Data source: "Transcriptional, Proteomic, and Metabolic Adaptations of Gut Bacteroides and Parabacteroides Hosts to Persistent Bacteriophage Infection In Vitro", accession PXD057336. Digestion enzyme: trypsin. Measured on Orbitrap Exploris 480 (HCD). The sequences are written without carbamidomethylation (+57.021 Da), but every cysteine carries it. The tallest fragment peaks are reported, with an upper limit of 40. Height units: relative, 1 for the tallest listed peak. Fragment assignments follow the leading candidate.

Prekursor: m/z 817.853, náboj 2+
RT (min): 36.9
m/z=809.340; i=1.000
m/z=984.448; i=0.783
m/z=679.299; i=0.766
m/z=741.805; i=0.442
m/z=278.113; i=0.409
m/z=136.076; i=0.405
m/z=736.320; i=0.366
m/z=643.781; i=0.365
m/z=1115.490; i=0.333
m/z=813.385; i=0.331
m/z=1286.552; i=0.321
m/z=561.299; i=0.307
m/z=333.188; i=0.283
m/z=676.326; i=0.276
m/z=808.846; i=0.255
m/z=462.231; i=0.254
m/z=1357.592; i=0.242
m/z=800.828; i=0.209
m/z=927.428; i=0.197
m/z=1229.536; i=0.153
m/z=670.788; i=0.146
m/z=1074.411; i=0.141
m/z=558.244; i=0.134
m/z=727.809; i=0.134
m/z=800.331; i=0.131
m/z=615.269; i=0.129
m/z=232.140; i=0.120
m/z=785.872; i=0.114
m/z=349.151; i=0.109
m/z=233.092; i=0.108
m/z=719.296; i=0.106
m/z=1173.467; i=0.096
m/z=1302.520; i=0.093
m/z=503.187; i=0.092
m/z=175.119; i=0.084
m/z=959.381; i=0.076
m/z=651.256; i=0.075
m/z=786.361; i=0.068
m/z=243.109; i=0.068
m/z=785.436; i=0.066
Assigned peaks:
- 175.119: y1
- 232.140: y2
- 333.188: y3
- 462.231: y4
- 561.299: y5
- 676.326: y6
- 813.385: y7
- 927.428: y8
- 984.448: y9
- 1115.490: y10
- 558.244: y10^2
- 1229.536: y11
- 615.269: y11^2
- 1286.552: y12
- 643.781: y12^2
- 1357.592: y13
- 679.299: y13^2
- 736.320: y14^2
- 278.113: b2
- 349.151: b3
- 651.256: b6
- 959.381: b9
- 1074.411: b10
- 1173.467: b11
- 1302.520: b12
- 670.788: y13-NH3^2
- 727.809: y14-NH3^2
- 503.187: b5-NH3
- 808.846: prec-H2O^2
- 809.340: prec-NH3^2
- 243.109: internal NAG
- 136.076: imm(Y)
First choice: YNAGNMGNHDVETGR, probability 0.99
Bonds covered: 14 of 14 | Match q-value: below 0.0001 | Precursor neutral mass: 1633.691 Da